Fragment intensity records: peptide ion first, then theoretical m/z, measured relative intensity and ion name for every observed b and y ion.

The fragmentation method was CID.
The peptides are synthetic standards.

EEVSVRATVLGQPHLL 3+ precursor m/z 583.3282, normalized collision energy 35
(245.186, 32) y2,
(259.092, 28) b2,
(304.182, 23) y5^2,
(332.692, 35) y6^2,
(358.161, 10) b3,
(382.245, 25) y3,
(386.203, 4) b7^2,
(389.235, 206) y7^2,
(436.727, 29) b8^2,
(438.769, 40) y8^2,
(445.193, 24) b4,
(479.298, 455) y4,
(486.261, 67) b9^2,
(489.293, 41) y9^2,
(524.811, 53) y10^2,
(542.803, 98) b10^2,
(571.314, 268) b11^2,
(602.862, 206) y11^2,
(607.356, 118) y5,
(635.344, 74) b12^2,
(652.396, 57) y12^2,
(664.378, 1000) y6,
(683.870, 8) b13^2,
(695.912, 256) y13^2,
(700.362, 13) b6,
(745.446, 231) y14^2,
(752.399, 15) b14^2,
(771.400, 3) b7,
(777.462, 302) y7,
(808.941, 24) b15^2,
(809.967, 16) y15^2,
(872.447, 10) b8,
(876.530, 87) y8,
(971.516, 27) b9,
(977.578, 8) y9,
(1048.615, 3) y10,
(1084.600, 4) b10,
(1141.621, 2) b11

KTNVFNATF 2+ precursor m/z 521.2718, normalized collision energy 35
(166.086, 369) y1,
(222.134, 32) b4^2,
(230.150, 17) b2,
(267.134, 258) y2,
(338.171, 103) y3,
(344.193, 23) b3,
(388.208, 66) b7^2,
(438.732, 795) b8^2,
(443.261, 414) b4,
(452.214, 105) y4,
(590.330, 180) b5,
(599.282, 352) y5,
(698.351, 38) y6,
(704.373, 122) b6,
(775.410, 358) b7,
(812.394, 21) y7,
(876.457, 1000) b8,
(913.441, 5) y8

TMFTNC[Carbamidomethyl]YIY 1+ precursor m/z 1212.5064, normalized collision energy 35
(380.164, 12) b3,
(458.229, 4) y3,
(481.212, 5) b4,
(595.254, 59) b5,
(618.259, 38) y4,
(732.302, 39) y5,
(755.285, 110) b6,
(833.350, 46) y6,
(918.348, 233) b7,
(980.418, 160) y7,
(1031.432, 1000) b8,
(1111.459, 2) y8

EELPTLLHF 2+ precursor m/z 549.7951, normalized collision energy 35
(166.086, 74) y1,
(259.092, 66) b2,
(265.160, 8) y4^2,
(303.145, 65) y2,
(364.211, 1000) y6^2,
(372.177, 72) b3,
(416.229, 246) y3,
(420.753, 161) y7^2,
(467.256, 214) b8^2,
(469.229, 13) b4,
(485.274, 16) y8^2,
(529.313, 129) y4,
(570.277, 1) b5,
(630.361, 88) y5,
(683.361, 12) b6,
(727.414, 984) y6,
(796.445, 10) b7,
(840.498, 73) y7,
(933.504, 128) b8,
(969.540, 1) y8

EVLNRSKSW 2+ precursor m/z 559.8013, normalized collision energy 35
(205.097, 211) y1,
(229.118, 113) b2,
(254.132, 4) y4^2,
(292.129, 625) y2,
(332.182, 26) y5^2,
(342.202, 20) b3,
(350.193, 6) b6^2,
(389.204, 46) y6^2,
(414.240, 80) b7^2,
(420.224, 55) y3,
(445.746, 487) y7^2,
(456.245, 12) b4,
(457.756, 936) b8^2,
(495.280, 282) y8^2,
(507.256, 83) y4,
(612.346, 121) b5,
(663.357, 90) y5,
(699.378, 110) b6,
(777.400, 298) y6,
(827.473, 1000) b7,
(890.484, 439) y7,
(914.505, 149) b8,
(989.553, 3) y8

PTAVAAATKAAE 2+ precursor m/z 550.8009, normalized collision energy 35
(199.108, 83) b2,
(219.098, 93) y2,
(270.145, 187) b3,
(290.135, 34) y3,
(369.213, 382) b4,
(406.237, 17) b9^2,
(416.232, 4) y9^2,
(418.230, 201) y4,
(440.250, 305) b5,
(441.756, 266) b10^2,
(451.751, 7) y10^2,
(477.274, 301) b11^2,
(502.275, 7) y11^2,
(511.287, 405) b6,
(519.277, 358) y5,
(582.325, 240) b7,
(590.314, 482) y6,
(661.352, 749) y7,
(683.372, 123) b8,
(732.389, 1000) y8,
(811.467, 132) b9,
(831.457, 195) y9,
(882.504, 285) b10,
(902.494, 305) y10,
(953.541, 441) b11,
(1003.542, 58) y11

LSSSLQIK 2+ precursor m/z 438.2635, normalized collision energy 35
(147.113, 20) y1,
(201.123, 310) b2,
(251.173, 1) y4^2,
(260.197, 34) y2,
(288.155, 8) b3,
(338.205, 31) y6^2,
(375.187, 21) b4,
(381.721, 10) y7^2,
(388.255, 44) y3,
(488.271, 14) b5,
(501.340, 61) y4,
(588.372, 93) y5,
(616.330, 23) b6,
(675.404, 1000) y6,
(729.414, 38) b7,
(762.436, 201) y7